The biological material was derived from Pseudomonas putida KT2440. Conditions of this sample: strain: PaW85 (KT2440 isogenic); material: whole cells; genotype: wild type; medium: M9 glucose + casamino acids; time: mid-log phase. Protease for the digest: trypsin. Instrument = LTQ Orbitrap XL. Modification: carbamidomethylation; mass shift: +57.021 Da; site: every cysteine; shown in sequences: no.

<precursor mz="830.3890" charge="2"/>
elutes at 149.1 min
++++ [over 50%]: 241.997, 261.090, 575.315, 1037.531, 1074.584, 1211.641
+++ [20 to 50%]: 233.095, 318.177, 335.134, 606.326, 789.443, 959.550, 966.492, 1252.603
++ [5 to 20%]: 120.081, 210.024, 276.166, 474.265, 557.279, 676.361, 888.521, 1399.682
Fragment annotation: y3 (318.177) | y5 (474.265) | y6 (575.315) | y9 (966.492) | y10 (1037.531) | y12 (1252.603) | y13 (1399.682) | b2 (261.090) | a2 (233.095) | F immonium (120.081)
Sequence: MEFSQADYLTGVGNK - 99%
Elemental formula: C72H110N18O25S | Precursor mass error: +1.5 ppm | Bonds covered: 7 of 14 | Protein: Arginine N-succinyltransferase (astA-I, Q88EI3) | Observed mass: 1658.763 Da
Likely co-fragmented peptide: GYNLHDAVLTGIETR, charge 2, m/z 829.93; its peaks: y2 (276.166) | b3 (335.134) | y6 (676.361) | y7 (789.443) | y9 (959.550) | y10 (1074.584) | y11 (1211.641)